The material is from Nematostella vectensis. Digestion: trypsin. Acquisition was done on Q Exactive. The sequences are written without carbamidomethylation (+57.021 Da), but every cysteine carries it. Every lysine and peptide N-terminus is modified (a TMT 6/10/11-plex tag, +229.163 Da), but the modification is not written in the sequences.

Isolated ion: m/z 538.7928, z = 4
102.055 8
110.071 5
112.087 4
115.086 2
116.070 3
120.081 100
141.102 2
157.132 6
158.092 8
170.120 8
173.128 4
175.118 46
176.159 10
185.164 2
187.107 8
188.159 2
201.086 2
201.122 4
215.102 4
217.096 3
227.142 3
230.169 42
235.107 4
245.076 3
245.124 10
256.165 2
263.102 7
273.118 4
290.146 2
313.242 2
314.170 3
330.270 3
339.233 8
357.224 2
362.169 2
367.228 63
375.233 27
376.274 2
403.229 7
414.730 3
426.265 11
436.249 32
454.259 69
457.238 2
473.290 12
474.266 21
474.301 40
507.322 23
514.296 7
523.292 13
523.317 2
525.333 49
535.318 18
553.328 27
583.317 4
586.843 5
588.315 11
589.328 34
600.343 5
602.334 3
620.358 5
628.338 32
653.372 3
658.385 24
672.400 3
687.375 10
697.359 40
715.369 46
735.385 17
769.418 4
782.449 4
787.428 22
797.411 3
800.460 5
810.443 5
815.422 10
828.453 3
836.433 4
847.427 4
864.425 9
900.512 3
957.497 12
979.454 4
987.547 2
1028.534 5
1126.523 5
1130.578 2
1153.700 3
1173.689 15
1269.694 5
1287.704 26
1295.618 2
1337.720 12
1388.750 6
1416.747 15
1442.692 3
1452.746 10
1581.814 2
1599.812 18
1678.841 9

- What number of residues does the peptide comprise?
  The peptide is 14 residues long.

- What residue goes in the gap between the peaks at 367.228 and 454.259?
  For a gap of 87.031, the match is serine (S), with residue mass 87.032.

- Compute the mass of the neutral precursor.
  2151.142 Da; that is (m/z − 1.00728) times 4.

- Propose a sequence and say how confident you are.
  #1 HSVFDKDEFDVLSR 99%

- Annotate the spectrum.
  102.055 (E immonium), 110.071 (H immonium), 112.087 (R-NH3 immonium), 120.081 (F immonium), 158.092 (y1-NH3), 173.128 (internal LS-CO), 175.118 (y1), 187.107 (internal SV), 201.122 (internal LS), 215.102 (internal DV), 230.169 (tag ion), 235.107 (internal FD-CO), 245.076 (internal DE), 245.124 (y2-NH3), 263.102 (internal FD), 339.233 (a1), 357.224 (y3-H2O), 362.169 (internal VFD), 367.228 (b1), 375.233 (y3), 426.265 (a2), 436.249 (b2-H2O), 454.259 (b2), 473.290 (internal DK), 474.301 (y4), 525.333 (a3), 535.318 (b3-H2O), 553.328 (b3), 586.843 (b6^2), 588.315 (internal DKD), 589.328 (y5), 602.334 (internal KDE), 620.358 (internal FDK), 735.385 (internal FDKD), 787.428 (a5), 797.411 (b5-H2O), 815.422 (b5), 847.427 (y7-H2O), 1269.694 (b7-H2O), 1287.704 (b7), 1337.720 (y9), 1388.750 (a8), 1416.747 (b8), 1452.746 (y10), 1581.814 (y11-H2O), 1599.812 (y11), 1678.841 (b10)

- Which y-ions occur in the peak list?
  y1, y3, y4, y5, y9, y10 and y11.

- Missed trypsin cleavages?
  Cleavage was missed after K6, for a total of 1.

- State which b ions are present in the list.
  b1, b2, b3, b5, b6, b7, b8 and b10.

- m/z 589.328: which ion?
  It is y5 at m/z 589.328: the last 5 residues (DVLSR), charge 1+.